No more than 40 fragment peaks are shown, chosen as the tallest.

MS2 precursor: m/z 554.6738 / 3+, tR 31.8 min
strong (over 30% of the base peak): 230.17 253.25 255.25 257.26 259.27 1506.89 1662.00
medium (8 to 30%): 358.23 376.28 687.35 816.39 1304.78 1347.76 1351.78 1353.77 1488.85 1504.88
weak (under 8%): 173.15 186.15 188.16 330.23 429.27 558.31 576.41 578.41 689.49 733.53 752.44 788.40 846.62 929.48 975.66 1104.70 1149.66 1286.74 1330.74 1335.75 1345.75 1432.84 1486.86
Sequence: (tmt)-QAEEEIK(tmt)K(tmt) 0.99
Modified residues: a TMT 6/10/11-plex tag on the N-terminus, a TMT 6/10/11-plex tag on K7 and a TMT 6/10/11-plex tag on K8; Elemental formula: C65[13C]12H131N14[15N]3O22; Monoisotopic mass: 1660.9968 Da; Error: +1.7 ppm; Neutral mass: 1661.000 Da
Explained peaks: 376.28 -> y1, 733.53 -> y2, 846.62 -> y3, 975.66 -> y4, 1104.70 -> y5, 1304.78 -> y7, 358.23 -> b1, 429.27 -> b2, 558.31 -> b3, 687.35 -> b4, 816.39 -> b5, 929.48 -> b6, 1286.74 -> b7, 330.23 -> a1, 788.40 -> a5, 1662.00 -> p, 230.17 -> tag ion

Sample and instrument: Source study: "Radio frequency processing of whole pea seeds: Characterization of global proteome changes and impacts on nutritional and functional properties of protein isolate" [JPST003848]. Species of origin: Lathyrus oleraceus subsp. oleraceus. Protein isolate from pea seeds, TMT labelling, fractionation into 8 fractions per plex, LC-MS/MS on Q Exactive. Protease for the digest: trypsin. MS/MS acquired on Q Exactive.